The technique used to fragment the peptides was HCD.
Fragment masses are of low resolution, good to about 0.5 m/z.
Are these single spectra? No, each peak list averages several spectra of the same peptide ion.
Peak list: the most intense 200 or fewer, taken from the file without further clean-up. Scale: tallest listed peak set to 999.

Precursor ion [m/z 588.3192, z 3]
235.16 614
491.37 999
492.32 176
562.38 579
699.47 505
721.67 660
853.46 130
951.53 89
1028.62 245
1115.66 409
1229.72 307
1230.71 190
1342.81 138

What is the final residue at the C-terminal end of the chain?
K, lysine.

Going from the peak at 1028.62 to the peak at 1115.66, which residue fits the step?
They sit 87.04 apart, and that matches serine (S) (residue mass 87.03).

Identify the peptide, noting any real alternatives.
{"ASYVLNSSELHAPL(+6)QK": "99%"}

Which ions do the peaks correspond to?
mz,ion
491.37,y4
562.38,y5
699.47,y6
1028.62,y9
1115.66,y10
1229.72,y11
1342.81,y12
721.67,y13 2+
951.53,b9
492.32,y4 13C
1230.71,y11 13C